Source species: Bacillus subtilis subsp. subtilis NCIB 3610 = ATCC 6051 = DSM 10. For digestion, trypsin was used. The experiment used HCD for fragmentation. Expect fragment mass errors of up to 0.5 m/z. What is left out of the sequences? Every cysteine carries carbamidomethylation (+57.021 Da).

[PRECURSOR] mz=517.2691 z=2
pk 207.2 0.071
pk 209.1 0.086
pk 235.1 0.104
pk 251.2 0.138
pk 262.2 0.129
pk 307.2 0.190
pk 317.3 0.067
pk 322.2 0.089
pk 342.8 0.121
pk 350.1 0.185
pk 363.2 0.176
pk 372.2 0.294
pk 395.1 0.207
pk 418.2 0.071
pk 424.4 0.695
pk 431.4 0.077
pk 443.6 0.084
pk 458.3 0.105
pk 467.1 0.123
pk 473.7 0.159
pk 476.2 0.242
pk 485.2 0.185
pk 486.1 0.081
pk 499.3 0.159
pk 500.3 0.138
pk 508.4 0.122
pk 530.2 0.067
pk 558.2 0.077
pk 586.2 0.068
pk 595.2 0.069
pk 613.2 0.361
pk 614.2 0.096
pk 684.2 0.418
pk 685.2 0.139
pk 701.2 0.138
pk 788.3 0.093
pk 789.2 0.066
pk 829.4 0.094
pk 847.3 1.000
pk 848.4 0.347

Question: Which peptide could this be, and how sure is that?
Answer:
1. SVYAHLTDK, 99%

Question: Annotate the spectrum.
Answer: y(2) (262.2) | y(3) (363.2) | y(4) (476.2) | y(5) (613.2) | y(5)²⁺ (307.2) | y(6) (684.2) | y(6)²⁺ (342.8) | y(7) (847.3) | y(7)²⁺ (424.4) | y(8)²⁺ (473.7) | b(3) (350.1) | b(5) (558.2) | y(5)-H2O (595.2) | y(7)-H2O (829.4) | a(3) (322.2) | a(5) (530.2) | precursor-H2O²⁺ (508.4) | y(5) iso1 (614.2) | y(6) iso1 (685.2) | y(7) iso1 (848.4)

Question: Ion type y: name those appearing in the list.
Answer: y2, y3, y4, y5, y6, y7 and y8.